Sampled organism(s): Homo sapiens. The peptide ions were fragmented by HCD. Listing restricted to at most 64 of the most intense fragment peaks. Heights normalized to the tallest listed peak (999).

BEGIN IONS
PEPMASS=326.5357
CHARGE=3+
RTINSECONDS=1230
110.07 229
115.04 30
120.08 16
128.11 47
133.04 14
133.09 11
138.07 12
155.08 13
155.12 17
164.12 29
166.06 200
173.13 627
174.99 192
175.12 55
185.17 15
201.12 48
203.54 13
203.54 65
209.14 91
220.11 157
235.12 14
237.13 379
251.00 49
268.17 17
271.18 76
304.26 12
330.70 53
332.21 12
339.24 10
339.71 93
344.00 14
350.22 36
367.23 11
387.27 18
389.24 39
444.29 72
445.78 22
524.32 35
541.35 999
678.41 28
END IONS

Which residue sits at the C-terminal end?
That is arginine (R).

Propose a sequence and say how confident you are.
1) SLVHPGLVR, probability 0.99

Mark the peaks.
175.12 = y1, 387.27 = y3, 444.29 = y4, 541.35 = y5, 271.18 = y5(2+), 678.41 = y6, 339.71 = y6(2+), 389.24 = y7(2+), 445.78 = y8(2+), 201.12 = b2, 524.32 = y5-NH3, 173.13 = a2, 155.08 = PG internal, 209.14 = VH-CO internal, 235.12 = HP internal, 237.13 = VH internal, 268.17 = PGL internal, 350.22 = LVH internal, 367.23 = PGLV internal, 110.07 = imm. H